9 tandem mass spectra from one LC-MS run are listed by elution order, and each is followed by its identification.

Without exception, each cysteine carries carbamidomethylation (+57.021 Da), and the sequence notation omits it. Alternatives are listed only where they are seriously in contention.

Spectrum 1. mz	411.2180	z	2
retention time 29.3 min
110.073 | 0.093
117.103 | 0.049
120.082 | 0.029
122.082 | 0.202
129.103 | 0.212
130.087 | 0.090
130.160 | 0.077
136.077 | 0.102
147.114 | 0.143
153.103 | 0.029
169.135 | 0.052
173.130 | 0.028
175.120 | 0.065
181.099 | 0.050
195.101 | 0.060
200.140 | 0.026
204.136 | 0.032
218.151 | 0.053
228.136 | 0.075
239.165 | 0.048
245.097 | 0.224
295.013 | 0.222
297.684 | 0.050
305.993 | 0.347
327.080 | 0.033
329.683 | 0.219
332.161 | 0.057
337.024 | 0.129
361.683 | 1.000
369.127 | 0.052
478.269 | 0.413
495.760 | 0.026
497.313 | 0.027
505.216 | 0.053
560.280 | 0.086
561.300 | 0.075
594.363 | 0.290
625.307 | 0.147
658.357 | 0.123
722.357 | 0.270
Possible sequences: {"VPM[Oxidation]PYAK": "very high"}
Elemental formula: C38H60N8O10S
Bond coverage: 5 of 6
Taxon: Homo sapiens
Measured neutral mass: 820.421 Da
Peak labels: 361.683 is y6++, 478.269 is y4, 722.357 is y6, 245.097 is int(PM[Oxidation]), 329.683 is y6-CH4SO++, 129.103 is y1-H2O, 625.307 is y5, 147.114 is y1, 658.357 is y6-CH4SO, 136.077 is immonium Y, 130.087 is y1-NH3, 332.161 is int(PYA), 218.151 is y2, 505.216 is int(PM[Oxidation]PY), 169.135 is a2, 200.140 is y2-H2O

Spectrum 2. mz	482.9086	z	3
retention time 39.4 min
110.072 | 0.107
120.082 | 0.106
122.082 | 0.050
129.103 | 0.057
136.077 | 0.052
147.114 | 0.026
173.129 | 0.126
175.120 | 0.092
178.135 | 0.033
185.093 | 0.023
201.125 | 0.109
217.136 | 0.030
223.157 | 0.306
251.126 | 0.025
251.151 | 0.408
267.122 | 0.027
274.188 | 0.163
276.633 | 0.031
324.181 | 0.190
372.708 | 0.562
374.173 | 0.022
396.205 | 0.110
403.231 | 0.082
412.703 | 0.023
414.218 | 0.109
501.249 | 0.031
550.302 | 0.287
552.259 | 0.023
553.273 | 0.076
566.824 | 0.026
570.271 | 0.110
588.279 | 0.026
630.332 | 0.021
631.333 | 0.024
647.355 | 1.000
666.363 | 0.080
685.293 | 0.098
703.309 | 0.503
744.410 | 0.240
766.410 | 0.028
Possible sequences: {"HIYSSDPPFEVR": "very high"}
Elemental formula: C66H95N17O20
Bond coverage: 10 of 11
Taxon: Homo sapiens
Measured neutral mass: 1445.704 Da
Peak labels: 647.355 is y5, 372.708 is y6++, 703.309 is b6, 251.151 is b2, 223.157 is a2, 550.302 is y4, 744.410 is y6, 324.181 is y5++, 274.188 is y2, 570.271 is b5-H2O, 396.205 is b3-H2O, 414.218 is b3, 110.072 is immonium H, 120.082 is immonium F, 685.293 is b6-H2O, 175.120 is y1, 403.231 is y3, 136.077 is immonium Y, 501.249 is b4, 588.279 is b5, 251.126 is b4++, 374.173 is int(PFE), 630.332 is y5-NH3

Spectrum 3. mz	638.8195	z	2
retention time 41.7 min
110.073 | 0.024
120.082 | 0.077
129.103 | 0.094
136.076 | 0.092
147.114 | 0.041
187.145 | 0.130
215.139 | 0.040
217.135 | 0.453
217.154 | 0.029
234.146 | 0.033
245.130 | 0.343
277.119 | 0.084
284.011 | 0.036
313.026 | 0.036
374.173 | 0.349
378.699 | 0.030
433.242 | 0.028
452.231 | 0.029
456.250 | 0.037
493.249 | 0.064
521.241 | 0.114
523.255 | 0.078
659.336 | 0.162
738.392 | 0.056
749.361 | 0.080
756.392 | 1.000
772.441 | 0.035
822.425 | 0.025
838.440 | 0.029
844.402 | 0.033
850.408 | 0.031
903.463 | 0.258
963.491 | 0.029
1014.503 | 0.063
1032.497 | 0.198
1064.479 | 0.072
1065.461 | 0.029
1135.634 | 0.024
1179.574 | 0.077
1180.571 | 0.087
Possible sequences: {"PFEFPPEAQSK": "very high"}
Elemental formula: C60H85N13O18
Bond coverage: 8 of 10
Taxon: Homo sapiens
Measured neutral mass: 1275.624 Da
Peak labels: 756.392 is y7, 217.135 is a2, 374.173 is b3, 245.130 is b2, 903.463 is y8, 1032.497 is y9, 659.336 is y6, 521.241 is b4, 129.103 is y1-H2O, 1180.571 is y10 isotope, 277.119 is int(FE), 523.255 is int(PPEAQ), 1179.574 is y10, 120.082 is immonium F, 493.249 is a4, 1014.503 is y9-H2O, 147.114 is y1, 234.146 is y2, 378.699 is y7++, 452.231 is y8++, 433.242 is y4

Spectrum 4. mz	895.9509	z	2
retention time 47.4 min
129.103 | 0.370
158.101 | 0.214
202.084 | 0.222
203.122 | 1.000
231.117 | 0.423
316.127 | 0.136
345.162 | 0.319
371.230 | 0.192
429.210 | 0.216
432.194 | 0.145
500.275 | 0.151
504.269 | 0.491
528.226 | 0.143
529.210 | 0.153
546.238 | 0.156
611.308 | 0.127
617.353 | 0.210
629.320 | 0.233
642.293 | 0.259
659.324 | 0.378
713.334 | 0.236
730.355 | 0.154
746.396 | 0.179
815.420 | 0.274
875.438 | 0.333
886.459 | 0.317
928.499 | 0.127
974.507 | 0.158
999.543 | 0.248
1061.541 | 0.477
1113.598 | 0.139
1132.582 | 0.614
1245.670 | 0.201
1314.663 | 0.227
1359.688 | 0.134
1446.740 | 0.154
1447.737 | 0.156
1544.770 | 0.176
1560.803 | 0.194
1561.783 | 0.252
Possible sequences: {"MVNSNLASVEELKEID": "very high"}
Elemental formula: C75H127N19O29S
Bond coverage: 12 of 15
Taxon: Homo sapiens
Measured neutral mass: 1789.887 Da
Peak labels: 203.122 is a2, 1132.582 is y10, 504.269 is y4, 1061.541 is y9, 231.117 is b2, 659.324 is b6, 875.438 is y7, 345.162 is b3, 642.293 is b6-NH3, 713.334 is b7-NH3, 202.084 is int(NS), 429.210 is int(NSNL), 617.353 is y5, 1245.670 is y11, 371.230 is int(ELK), 746.396 is y6, 1544.770 is b14, 974.507 is y8, 1447.737 is y13 isotope, 546.238 is b5, 730.355 is b7, 1446.740 is y13, 529.210 is b5-NH3, 500.275 is int(EELK), 432.194 is b4, 528.226 is b5-H2O, 316.127 is int(NSN)

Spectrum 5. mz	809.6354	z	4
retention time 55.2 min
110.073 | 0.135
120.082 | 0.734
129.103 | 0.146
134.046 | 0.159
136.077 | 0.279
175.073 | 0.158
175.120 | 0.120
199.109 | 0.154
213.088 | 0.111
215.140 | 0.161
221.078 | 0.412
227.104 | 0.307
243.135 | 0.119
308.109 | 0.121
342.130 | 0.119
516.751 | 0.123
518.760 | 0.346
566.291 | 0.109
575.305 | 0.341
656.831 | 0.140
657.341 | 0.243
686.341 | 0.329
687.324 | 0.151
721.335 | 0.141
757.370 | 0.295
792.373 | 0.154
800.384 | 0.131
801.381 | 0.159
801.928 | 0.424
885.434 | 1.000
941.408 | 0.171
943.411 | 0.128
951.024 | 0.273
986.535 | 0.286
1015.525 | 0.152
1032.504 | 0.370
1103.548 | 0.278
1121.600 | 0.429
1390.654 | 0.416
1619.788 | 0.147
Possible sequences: {"KEIEDAAQFATADPEPPLEELGYHIYSSD": "high"}
Elemental formula: C144H211N33O52
Bond coverage: 11 of 28
Taxon: Homo sapiens
Measured neutral mass: 3234.512 Da
Peak labels: 885.434 is b8, 120.082 is immonium F, 1390.654 is b13, 221.078 is y2, 1032.504 is b9, 686.341 is b6, 227.104 is int(PE), 757.370 is b7, 136.077 is immonium Y, 1103.548 is b10, 941.408 is y8, 215.140 is int(EI-CO), 134.046 is y1, 801.381 is y14-H2O++, 175.073 is int(SS), 199.109 is int(PE-CO), 687.324 is b13-NH3++, 1619.788 is y14, 110.073 is immonium H, 516.751 is b9++, 308.109 is y3, 243.135 is int(EI), 342.130 is int(DPE), 213.088 is int(DP)

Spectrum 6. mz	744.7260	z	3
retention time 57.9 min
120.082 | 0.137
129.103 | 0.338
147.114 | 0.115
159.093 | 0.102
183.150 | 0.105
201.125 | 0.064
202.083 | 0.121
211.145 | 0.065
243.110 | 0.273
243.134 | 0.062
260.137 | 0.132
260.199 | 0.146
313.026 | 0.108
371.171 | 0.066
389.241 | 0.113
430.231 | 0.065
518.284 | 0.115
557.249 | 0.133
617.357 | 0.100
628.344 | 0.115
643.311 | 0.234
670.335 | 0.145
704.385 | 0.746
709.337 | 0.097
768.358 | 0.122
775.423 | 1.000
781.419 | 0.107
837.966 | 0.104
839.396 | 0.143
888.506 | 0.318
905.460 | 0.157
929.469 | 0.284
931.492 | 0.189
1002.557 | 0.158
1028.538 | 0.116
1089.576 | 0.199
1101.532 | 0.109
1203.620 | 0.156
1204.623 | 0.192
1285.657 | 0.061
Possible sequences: {"[Acetyl]-MLLKDRMVNSNLASVEELK": "high"}
Elemental formula: C95H166N26O31S2
Bond coverage: 11 of 18
Taxon: Homo sapiens
Measured neutral mass: 2231.156 Da
Peak labels: 775.423 is y7, 704.385 is y6, 129.103 is y1-H2O, 888.506 is y8, 1089.576 is y10, 1204.623 is y11 isotope, 1002.557 is y9, 1203.620 is y11, 260.199 is y2, 202.083 is int(NS), 518.284 is y4, 147.114 is y1, 389.241 is y3, 617.357 is y5, 243.134 is int(EL), 1285.657 is y12-NH3

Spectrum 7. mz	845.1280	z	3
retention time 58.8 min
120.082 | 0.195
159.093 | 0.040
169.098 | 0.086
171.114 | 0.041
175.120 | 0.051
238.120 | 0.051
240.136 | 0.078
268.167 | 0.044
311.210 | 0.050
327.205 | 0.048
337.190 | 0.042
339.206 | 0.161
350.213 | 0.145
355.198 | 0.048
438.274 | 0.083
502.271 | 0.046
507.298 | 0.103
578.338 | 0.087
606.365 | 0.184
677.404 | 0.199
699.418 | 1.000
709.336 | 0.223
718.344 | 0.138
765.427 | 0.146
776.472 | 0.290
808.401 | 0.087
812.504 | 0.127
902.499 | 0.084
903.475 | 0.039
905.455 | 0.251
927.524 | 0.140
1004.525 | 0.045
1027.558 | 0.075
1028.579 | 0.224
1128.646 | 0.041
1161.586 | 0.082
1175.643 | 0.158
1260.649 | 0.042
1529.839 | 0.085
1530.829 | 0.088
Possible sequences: {"VPPTGPGMAPVPTGVFTDIPISNIR": "high"}
Elemental formula: C115H185N29O33S
Bond coverage: 9 of 24
Taxon: Homo sapiens
Measured neutral mass: 2532.362 Da
Peak labels: 699.418 is y6, 905.455 is b10, 1028.579 is y9, 120.082 is immonium F, 1175.643 is y10, 765.427 is y14++, 350.213 is y6++, 927.524 is y8, 812.504 is y7, 1530.829 is y14 isotope, 808.401 is b9, 169.098 is int(AP), 1529.839 is y14, 175.120 is y1, 355.198 is int(VPTG), 502.271 is int(PTGVF), 1004.525 is b11, 268.167 is int(APV)

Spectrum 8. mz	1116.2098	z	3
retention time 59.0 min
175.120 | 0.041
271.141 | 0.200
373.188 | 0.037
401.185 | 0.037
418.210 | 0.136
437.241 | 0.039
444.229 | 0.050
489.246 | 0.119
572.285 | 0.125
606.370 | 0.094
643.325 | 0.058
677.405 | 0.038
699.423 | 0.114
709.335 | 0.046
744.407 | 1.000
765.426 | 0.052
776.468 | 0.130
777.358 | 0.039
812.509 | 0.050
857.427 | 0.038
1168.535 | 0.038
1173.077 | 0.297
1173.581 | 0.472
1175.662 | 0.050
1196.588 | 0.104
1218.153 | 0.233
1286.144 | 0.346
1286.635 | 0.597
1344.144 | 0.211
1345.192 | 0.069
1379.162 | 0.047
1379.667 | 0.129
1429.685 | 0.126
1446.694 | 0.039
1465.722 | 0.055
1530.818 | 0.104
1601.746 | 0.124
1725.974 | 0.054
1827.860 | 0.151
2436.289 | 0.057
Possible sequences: {"AAQFATADPEPPLEELGYHIYSSDPPFEVR": "high"}
Elemental formula: C153H220N36O49
Bond coverage: 8 of 29
Taxon: Homo sapiens
Measured neutral mass: 3345.608 Da
Peak labels: 744.407 is y6, 1173.581 is y20++ isotope, 1173.077 is y20++, 271.141 is b3, 418.210 is b4, 1379.667 is y24++ isotope, 1429.685 is y25++, 572.285 is b6-H2O, 489.246 is b5, 643.325 is b7-H2O, 1379.162 is y24++, 175.120 is y1, 437.241 is int(EPPL), 1446.694 is y12, 401.185 is b4-NH3

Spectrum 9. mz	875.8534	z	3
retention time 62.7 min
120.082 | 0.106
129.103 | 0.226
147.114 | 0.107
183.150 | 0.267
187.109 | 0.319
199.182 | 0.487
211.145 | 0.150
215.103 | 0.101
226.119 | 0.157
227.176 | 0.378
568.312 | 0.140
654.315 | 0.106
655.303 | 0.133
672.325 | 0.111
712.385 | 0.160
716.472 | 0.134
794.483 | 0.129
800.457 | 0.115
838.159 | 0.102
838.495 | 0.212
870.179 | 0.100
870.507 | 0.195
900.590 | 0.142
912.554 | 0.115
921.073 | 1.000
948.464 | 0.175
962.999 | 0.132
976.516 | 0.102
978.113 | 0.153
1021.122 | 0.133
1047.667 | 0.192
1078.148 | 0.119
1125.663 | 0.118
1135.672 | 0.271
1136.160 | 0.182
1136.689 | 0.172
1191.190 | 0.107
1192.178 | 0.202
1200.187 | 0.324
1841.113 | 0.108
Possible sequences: {"ILEDNSIPQVKDIIFAIKKTLNI": "high"}
Elemental formula: C121H205N29O35
Bond coverage: 10 of 22
Taxon: Homo sapiens
Measured neutral mass: 2624.538 Da
Peak labels: 921.073 is y16++, 199.182 is a2, 227.176 is b2, 1200.187 is y21++, 1135.672 is y20++, 183.150 is int(IP-CO), 838.495 is y22+++ isotope, 870.507 is parent-NH3+++ isotope, 1047.667 is y9, 226.119 is int(PQ), 211.145 is int(IP), 900.590 is y8, 568.312 is int(PQVKD), 716.472 is y6, 655.303 is b6-NH3, 1021.122 is y18++, 1078.148 is y19++, 1125.663 is b20-NH3++, 912.554 is y16-NH3++, 800.457 is y21+++, 672.325 is b6, 1841.113 is y16, 1191.190 is y21-H2O++, 120.082 is immonium F, 654.315 is b6-H2O, 838.159 is y22+++, 870.179 is parent-NH3+++

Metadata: Origin (species): Homo sapiens. Fragmented by HCD.